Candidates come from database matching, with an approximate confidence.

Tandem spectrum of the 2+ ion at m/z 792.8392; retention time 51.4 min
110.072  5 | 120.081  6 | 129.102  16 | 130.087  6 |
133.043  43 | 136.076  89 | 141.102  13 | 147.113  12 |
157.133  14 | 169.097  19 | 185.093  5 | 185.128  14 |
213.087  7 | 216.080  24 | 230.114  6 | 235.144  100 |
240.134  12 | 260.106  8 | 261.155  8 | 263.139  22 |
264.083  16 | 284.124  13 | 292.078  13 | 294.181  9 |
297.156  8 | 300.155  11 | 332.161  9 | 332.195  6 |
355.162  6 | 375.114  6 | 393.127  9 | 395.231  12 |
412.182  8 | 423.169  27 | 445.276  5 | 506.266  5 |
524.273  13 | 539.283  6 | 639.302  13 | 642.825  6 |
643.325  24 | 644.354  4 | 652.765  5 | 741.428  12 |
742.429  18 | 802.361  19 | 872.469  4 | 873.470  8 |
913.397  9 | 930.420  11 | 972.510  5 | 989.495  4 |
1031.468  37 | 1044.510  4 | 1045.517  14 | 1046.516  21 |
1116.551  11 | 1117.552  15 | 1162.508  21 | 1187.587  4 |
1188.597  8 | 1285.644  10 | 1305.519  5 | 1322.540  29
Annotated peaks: {"y1": 147.113, "y2": 294.181, "y3": 395.231, "y4": 524.273, "y5": 639.302, "y6": 802.361, "y7": 930.420, "y8": 1031.468, "y9": 1162.508, "y10": 1322.540, "b2": 263.139, "b3": 423.169, "y1-H2O": 129.102, "y1-NH3": 130.087, "y4-H2O": 506.266, "y7-NH3": 913.397, "y10-NH3": 1305.519, "y10-H2O^2": 652.765, "a2": 235.144, "int(TQ)": 230.114, "int(VC(+57.02))": 260.106, "int(C(+57.02)M-CO)": 264.083, "int(C(+57.02)M)": 292.078, "int(C(+57.02)MT-H2O)": 375.114, "int(C(+57.02)MT)": 393.127, "Imm-F": 120.081, "Imm-C(cam)": 133.043, "Imm-Y": 136.076}
Putative peptide: YVC(+57.02)MTQYDETFK
Chance of being right: 0.99
Alternative assignments: -
Molecular formula: C70H101N15O23S2
Calculated monoisotopic mass: 1583.6636 Da
Share of listed intensity explained: 61%
Protein match: 2,3-bisphosphoglycerate-independent phosphoglycerate mutase (gpmI, Q1DCX8)
Location: 291-302
Organism: Myxococcus xanthus
Residues whose order the peaks leave open: Y1-V2
Probably mixed in: ALDPAAGDMPAQLANK, charge 2, m/z 791.90; its peaks: b2 185.128, y2 261.155, b3 300.155, y3 332.195, y4 445.276, b6 539.283, y7 741.428, y8 872.469, y10 1044.510

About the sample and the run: The sample under study is from Myxococcus xanthus DK 1622. The sample: strain: DK1622 derivative. The protein sample was treated with trypsin for digestion. The spectra were recorded on Q Exactive.